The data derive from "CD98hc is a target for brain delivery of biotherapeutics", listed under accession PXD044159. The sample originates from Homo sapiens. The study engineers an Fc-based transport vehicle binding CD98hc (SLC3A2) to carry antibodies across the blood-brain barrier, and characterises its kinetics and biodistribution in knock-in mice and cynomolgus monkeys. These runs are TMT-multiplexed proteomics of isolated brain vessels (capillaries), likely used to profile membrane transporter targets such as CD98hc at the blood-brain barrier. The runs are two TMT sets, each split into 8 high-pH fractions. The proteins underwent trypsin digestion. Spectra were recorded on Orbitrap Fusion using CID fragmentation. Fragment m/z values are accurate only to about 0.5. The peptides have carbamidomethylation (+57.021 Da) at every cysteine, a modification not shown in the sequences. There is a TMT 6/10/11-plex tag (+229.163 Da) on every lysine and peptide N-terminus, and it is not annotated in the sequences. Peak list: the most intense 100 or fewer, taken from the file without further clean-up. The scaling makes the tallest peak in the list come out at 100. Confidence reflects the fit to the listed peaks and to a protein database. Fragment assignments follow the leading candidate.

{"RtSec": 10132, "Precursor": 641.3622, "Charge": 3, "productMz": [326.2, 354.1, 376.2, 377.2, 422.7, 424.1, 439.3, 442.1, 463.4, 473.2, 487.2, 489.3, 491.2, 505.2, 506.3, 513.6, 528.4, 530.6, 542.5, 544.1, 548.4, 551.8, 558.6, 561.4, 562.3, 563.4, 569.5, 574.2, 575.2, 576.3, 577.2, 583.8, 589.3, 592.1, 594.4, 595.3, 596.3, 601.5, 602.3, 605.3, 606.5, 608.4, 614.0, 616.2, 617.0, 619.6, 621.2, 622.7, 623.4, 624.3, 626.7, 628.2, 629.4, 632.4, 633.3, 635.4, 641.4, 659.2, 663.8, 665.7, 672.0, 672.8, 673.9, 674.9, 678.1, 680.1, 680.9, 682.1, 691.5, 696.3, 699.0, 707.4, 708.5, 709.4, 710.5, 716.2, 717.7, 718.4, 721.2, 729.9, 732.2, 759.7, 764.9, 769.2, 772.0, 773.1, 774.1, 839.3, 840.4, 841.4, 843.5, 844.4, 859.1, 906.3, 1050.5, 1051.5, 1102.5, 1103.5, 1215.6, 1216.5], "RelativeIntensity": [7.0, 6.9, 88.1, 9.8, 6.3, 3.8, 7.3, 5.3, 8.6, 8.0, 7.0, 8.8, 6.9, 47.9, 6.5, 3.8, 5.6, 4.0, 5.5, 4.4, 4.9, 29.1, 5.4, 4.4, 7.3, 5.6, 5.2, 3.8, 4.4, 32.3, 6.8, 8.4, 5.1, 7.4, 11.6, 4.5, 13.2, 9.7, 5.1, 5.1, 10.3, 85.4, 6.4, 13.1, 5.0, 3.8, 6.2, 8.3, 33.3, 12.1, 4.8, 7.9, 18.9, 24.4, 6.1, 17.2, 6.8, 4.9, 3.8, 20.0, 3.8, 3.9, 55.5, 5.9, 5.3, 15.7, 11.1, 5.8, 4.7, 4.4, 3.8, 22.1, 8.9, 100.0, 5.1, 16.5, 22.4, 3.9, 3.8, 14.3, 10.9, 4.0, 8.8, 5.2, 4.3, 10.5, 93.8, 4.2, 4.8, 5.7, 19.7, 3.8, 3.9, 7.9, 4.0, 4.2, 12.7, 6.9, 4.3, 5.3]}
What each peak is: 376.2 (y1), 505.2 (y2), 576.3 (y3), 707.4 (y4), 1102.5 (b7), 551.8 (b7^2), 1215.6 (b8), 608.4 (b8^2), 673.9 (b9^2), 709.4 (b10^2), 774.1 (b11^2), 764.9 (b11-18^2), 635.4 (precursor-18^3), 377.2 (y1 isotope), 506.3 (y2 isotope), 577.2 (y3 isotope), 708.5 (y4 isotope), 1103.5 (b7 isotope)
Candidates, best first:
1) LIQLM(ox)EEIMAEK - 0.99
Modifications: oxidation on M5
Formula: C79[13C]8H150N16[15N]2O25S2
Calculated monoisotopic mass: 1921.0670 Da
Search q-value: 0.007
Neutral mass: 1921.065 Da
Order not fixed by the main ion series: L1-E7